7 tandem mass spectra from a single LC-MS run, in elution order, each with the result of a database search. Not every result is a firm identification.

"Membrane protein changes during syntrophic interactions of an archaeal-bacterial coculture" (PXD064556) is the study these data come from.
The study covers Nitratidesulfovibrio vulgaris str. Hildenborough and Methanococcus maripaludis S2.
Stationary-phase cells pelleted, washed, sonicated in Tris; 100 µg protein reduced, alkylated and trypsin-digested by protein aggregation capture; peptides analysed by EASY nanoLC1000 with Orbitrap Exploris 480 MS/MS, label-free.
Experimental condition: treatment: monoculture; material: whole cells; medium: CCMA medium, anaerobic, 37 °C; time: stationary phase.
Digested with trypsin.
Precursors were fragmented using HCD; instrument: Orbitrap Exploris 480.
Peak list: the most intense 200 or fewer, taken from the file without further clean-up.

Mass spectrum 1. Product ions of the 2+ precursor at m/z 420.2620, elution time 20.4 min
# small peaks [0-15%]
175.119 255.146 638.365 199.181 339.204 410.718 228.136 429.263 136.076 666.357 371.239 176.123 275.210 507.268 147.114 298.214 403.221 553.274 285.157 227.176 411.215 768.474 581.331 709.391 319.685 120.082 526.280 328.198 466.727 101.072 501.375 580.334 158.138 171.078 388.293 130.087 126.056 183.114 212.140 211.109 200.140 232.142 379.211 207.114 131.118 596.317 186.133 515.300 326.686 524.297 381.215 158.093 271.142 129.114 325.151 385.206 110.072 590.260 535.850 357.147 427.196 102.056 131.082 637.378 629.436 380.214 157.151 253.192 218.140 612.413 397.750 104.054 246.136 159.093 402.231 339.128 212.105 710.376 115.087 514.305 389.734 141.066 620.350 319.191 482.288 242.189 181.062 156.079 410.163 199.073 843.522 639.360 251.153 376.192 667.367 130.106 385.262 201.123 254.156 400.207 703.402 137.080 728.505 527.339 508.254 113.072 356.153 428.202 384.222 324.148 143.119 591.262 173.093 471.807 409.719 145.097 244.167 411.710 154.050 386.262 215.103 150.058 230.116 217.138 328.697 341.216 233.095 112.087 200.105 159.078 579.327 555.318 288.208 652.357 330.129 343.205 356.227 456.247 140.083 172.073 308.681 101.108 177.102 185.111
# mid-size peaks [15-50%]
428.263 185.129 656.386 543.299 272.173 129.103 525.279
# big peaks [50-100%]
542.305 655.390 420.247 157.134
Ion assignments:
| m/z | ion |
|---|---|
| 175.119 | y1 |
| 232.142 | y2 |
| 542.305 | y6 |
| 655.390 | y7 |
| 328.198 | y7++ |
| 768.474 | y8 |
| 185.129 | b2 |
| 298.214 | b3 |
| 158.093 | y1-NH3 |
| 525.279 | y6-NH3 |
| 638.365 | y7-NH3 |
| 319.685 | y7-NH3++ |
| 157.134 | a2 |
| 199.181 | internal LL-CO |
| 227.176 | internal LL |
| 112.087 | R-NH3 immonium |
| 129.114 | R immonium |
| 158.138 | a2 isotope |
| 176.123 | y1 isotope |
| 186.133 | b2 isotope |
| 328.697 | y7++ isotope |
| 526.280 | y6-NH3 isotope |
Interpretation: ALLAAAPGR (confidence 50%)
Measured neutral mass: 838.509 Da

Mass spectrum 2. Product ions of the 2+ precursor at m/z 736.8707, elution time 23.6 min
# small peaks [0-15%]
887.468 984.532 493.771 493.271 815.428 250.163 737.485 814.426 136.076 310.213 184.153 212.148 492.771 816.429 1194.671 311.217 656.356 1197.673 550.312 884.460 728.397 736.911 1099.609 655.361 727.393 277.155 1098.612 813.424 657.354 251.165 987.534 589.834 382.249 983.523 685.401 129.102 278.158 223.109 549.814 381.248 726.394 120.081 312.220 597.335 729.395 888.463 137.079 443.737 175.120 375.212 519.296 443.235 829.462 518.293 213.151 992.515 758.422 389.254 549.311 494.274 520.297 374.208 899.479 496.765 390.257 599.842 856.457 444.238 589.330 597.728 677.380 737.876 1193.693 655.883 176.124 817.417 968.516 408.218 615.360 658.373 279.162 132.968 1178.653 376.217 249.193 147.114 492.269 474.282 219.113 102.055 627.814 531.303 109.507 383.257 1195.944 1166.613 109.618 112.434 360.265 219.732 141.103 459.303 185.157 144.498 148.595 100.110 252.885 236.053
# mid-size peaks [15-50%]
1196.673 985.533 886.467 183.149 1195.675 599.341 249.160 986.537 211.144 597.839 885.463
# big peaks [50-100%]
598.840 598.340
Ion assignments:
| m/z | ion |
|---|---|
| 147.114 | y1 |
| 531.303 | y4 |
| 758.422 | y6 |
| 829.462 | y7 |
| 992.515 | y8 |
| 496.765 | y8++ |
| 627.814 | y10++ |
| 219.113 | b2 |
| 129.102 | y1-H2O |
| 120.081 | F immonium |
| 136.076 | Y immonium |
| 137.079 | Y immonium isotope |
Interpretation: FAFDYAVQNNRK (confidence 40%)
Measured neutral mass: 1471.727 Da
Probably mixed in: YIPIVASAHETIR (2+), giving y1 175.120, b2 277.155, b3 374.208, y4 518.293, y7 813.424, y8 884.460, y9 983.523

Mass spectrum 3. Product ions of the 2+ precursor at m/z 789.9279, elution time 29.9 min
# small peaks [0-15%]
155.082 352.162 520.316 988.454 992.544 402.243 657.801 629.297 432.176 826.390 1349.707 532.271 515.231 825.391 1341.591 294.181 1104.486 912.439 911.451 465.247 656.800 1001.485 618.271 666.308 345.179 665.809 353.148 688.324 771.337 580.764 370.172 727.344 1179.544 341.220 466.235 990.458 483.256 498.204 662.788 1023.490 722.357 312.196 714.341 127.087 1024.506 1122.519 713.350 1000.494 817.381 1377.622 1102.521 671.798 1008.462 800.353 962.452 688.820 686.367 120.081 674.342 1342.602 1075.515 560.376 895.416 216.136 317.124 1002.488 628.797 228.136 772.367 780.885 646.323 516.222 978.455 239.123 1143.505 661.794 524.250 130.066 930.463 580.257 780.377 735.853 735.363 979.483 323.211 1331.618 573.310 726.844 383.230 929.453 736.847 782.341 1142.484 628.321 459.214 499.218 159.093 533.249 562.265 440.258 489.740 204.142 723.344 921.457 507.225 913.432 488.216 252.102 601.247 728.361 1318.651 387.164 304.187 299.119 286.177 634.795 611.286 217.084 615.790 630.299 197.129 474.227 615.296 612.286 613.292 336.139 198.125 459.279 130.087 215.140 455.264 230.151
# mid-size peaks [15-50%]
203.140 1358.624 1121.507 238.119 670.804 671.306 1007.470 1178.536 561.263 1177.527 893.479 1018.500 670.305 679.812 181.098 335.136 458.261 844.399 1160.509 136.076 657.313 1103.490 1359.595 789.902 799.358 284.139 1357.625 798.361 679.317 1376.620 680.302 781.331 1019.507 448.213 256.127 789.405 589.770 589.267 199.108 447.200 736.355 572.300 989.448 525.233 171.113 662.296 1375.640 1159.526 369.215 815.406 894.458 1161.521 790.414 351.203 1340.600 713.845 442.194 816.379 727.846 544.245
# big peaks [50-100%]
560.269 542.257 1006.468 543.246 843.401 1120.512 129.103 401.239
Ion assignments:
| m/z | ion |
|---|---|
| 520.316 | y4 |
| 893.479 | y7 |
| 992.544 | y8 |
| 1349.707 | y11 |
| 230.151 | b2 |
| 345.179 | b3 |
| 474.227 | b4 |
| 129.103 | y1-H2O |
| 130.087 | y1-NH3 |
| 120.081 | F immonium |
| 136.076 | Y immonium |
Interpretation: TKDEIVPFEPYIK (confidence 60%)
Measured neutral mass: 1577.841 Da

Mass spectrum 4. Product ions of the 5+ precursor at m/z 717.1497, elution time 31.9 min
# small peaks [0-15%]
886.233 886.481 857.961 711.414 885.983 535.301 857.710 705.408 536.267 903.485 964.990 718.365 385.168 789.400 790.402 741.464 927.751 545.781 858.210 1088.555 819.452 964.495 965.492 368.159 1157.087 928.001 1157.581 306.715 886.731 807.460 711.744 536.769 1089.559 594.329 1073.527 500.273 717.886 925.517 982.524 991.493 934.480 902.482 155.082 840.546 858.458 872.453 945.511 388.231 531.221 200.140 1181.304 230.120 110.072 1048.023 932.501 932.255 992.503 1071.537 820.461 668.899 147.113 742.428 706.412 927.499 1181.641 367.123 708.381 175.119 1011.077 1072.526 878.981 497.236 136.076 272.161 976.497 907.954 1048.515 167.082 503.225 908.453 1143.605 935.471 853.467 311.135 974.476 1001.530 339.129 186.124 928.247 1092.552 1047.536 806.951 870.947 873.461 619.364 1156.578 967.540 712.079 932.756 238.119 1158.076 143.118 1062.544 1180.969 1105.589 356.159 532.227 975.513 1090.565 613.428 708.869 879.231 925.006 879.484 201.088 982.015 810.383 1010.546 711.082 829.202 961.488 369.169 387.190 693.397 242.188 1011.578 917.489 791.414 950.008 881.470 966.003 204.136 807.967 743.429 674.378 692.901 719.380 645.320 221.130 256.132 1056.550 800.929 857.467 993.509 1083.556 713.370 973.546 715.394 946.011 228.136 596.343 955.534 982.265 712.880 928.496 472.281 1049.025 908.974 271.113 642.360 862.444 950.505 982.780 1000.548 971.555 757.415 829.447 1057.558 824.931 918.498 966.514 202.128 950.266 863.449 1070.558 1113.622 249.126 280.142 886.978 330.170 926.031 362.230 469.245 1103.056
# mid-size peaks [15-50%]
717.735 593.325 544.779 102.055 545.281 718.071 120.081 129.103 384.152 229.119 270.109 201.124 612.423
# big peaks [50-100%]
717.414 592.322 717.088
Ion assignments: -
Interpretation: none found
Measured neutral mass: 3580.712 Da

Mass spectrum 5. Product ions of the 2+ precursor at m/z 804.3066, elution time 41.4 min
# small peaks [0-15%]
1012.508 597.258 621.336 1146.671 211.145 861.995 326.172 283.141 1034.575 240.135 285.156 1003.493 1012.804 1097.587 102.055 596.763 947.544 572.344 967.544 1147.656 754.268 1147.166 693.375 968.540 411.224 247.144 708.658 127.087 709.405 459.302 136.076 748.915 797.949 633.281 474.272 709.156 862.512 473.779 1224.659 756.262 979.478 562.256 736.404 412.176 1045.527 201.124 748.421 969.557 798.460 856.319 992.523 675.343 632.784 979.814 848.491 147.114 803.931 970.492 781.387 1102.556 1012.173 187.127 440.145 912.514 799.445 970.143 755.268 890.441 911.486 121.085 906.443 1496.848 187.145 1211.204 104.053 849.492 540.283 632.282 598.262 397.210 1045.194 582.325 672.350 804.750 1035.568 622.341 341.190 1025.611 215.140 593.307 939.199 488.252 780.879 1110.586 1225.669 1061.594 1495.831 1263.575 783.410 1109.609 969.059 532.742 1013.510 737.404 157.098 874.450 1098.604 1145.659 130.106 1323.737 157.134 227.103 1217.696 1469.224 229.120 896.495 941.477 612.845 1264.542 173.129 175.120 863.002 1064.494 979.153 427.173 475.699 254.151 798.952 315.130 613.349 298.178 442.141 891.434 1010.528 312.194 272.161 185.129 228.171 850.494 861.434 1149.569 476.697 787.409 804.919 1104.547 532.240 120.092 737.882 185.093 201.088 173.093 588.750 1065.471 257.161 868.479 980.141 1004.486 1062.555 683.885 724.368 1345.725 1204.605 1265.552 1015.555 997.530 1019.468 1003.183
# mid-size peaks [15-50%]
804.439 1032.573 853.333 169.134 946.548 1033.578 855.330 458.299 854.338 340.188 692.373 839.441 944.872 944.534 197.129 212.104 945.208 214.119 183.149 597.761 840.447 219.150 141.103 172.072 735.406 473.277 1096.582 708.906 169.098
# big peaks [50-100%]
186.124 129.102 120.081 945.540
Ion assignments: -
Interpretation: unidentified
Measured neutral mass: 1606.599 Da

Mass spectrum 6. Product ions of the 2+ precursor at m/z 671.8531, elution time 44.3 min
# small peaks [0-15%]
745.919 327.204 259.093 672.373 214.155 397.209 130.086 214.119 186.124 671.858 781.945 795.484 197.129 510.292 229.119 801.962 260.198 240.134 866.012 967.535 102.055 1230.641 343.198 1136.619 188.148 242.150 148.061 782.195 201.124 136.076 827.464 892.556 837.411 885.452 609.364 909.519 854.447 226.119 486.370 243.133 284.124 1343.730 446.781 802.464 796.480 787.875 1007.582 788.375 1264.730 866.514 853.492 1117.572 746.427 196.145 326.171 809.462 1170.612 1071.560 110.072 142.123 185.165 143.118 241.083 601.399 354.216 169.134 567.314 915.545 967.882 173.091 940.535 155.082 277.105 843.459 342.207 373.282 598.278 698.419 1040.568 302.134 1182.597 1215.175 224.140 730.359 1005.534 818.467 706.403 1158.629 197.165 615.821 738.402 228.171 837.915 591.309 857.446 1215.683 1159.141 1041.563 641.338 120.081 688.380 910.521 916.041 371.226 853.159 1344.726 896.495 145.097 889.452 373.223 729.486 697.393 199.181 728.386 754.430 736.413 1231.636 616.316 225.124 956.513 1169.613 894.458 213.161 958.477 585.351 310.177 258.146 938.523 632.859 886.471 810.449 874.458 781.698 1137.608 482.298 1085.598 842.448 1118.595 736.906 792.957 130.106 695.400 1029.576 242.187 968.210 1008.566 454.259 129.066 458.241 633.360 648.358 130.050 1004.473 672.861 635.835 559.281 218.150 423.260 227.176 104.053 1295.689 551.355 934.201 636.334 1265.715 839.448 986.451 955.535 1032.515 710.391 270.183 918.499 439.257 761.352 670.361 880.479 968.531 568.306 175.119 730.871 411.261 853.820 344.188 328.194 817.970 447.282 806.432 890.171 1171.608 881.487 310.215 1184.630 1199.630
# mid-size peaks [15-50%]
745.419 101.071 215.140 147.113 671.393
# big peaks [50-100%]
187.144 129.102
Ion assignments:
| m/z | ion |
|---|---|
| 148.061 | y1 |
| 277.105 | y2 |
| 885.452 | y8 |
| 214.119 | b2 |
| 327.204 | b3 |
| 458.241 | b4 |
| 854.447 | b8 |
| 967.535 | b9 |
| 130.050 | y1-H2O |
| 259.093 | y2-H2O |
| 310.177 | b3-NH3 |
| 837.411 | b8-NH3 |
| 186.124 | a2 |
| 102.055 | E immonium |
| 104.053 | M immonium |
| 968.531 | b9 isotope |
Interpretation: NVLMPGLEIVEE (confidence 90%)
Molecular formula: C59H99N13O20S
Measured neutral mass: 1341.692 Da

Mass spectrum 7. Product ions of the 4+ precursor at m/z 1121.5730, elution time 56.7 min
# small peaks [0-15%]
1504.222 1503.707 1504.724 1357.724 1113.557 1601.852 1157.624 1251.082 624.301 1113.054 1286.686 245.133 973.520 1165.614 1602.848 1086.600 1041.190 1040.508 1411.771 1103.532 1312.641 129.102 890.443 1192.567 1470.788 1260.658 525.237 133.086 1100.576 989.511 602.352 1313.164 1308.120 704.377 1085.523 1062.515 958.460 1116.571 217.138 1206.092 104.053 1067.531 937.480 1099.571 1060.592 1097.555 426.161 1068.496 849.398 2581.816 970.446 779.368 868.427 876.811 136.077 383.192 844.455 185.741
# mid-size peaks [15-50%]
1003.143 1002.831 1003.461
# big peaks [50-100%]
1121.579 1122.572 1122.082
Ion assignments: -
Interpretation: unknown
Measured neutral mass: 4482.263 Da